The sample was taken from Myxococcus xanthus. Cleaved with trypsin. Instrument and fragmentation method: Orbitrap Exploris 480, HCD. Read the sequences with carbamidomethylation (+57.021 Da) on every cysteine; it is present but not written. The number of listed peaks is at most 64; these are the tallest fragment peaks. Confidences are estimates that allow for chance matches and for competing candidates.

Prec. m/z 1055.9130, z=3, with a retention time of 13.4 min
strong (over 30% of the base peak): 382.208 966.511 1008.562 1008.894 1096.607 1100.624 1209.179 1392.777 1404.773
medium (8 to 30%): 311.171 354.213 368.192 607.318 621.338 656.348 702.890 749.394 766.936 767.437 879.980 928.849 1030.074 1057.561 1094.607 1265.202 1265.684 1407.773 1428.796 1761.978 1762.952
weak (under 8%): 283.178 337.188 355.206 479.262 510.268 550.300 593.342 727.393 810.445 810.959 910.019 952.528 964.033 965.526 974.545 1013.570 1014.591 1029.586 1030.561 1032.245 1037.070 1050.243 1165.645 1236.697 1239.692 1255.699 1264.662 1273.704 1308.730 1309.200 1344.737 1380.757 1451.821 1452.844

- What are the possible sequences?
  AAPAAPAAQPKPPAPAPEKPAAAKPAAAPAQAGGR (99%)

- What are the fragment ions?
  283.178 (a4); 311.171 (b4); 337.188 (int(PAAP)); 354.213 (a5); 368.192 (int(PAAQ)); 382.208 (b5); 479.262 (b6); 550.300 (b7); 593.342 (a8); 621.338 (b8); 656.348 (y7); 702.890 (y16 2+); 727.393 (y8); 749.394 (b9); 766.936 (y17 2+); 767.437 (y17 2+ isotope); 879.980 (y19 2+); 964.033 (y21 2+); 965.526 (b21 2+); 966.511 (y11); 974.545 (b11); 1008.562 (y33 3+); 1008.894 (y33 3+ isotope); 1050.243 (prec-NH3 3+); 1094.607 (y12); 1096.607 (y24 2+); 1100.624 (b24 2+); 1165.645 (y13); 1209.179 (y26 2+); 1236.697 (y14); 1239.692 (b14); 1255.699 (b28 2+); 1308.730 (y28 2+); 1392.777 (y30 2+); 1404.773 (y16); 1407.773 (b16); 1761.978 (b19)